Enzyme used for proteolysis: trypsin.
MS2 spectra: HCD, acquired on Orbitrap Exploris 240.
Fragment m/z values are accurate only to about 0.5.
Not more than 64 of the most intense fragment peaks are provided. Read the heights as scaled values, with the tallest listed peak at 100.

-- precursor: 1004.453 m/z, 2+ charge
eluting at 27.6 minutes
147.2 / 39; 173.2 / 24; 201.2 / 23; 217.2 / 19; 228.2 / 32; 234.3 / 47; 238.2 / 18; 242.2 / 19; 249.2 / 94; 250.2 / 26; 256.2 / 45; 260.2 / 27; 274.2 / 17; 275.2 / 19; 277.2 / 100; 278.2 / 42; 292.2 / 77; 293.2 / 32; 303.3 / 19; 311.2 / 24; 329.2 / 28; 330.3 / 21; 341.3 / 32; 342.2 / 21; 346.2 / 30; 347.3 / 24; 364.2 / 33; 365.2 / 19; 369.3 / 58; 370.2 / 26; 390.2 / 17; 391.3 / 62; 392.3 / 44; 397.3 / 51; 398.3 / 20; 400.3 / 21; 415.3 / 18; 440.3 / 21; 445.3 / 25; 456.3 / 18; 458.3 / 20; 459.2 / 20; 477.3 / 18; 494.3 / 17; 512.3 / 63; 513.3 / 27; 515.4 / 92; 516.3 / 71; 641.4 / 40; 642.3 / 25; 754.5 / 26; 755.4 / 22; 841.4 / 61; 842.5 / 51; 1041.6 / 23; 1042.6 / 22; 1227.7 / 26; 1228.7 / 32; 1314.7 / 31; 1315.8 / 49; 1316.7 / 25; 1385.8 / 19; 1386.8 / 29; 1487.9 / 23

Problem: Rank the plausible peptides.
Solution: {"FESSATASGESISLEDYSK": "secure"}

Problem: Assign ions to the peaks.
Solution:
147.2 y1
217.2 y2-NH3
234.3 y2
249.2 a2
260.2 b2-NH3
277.2 b2
346.2 b3-H2O
364.2 b3
397.3 y3
494.3 a5 or y4-H2O
512.3 y4
513.3 y4 M+1
641.4 y5
754.5 y6
841.4 y7
1041.6 y9
1227.7 y11
1314.7 y12
1385.8 y13

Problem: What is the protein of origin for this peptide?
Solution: Heat shock protein 75 kDa, mitochondrial (LOC550968, A0A7M7RA97), residues 466 to 484.

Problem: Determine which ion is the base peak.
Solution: The signal at m/z 277.2 corresponds to b2, namely the first 2 residues (FE), charge 1+.

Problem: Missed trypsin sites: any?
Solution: There are none.

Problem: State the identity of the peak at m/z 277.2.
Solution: Ion b2 is the peak at m/z 277.2: the first 2 residues (FE), charge 1+.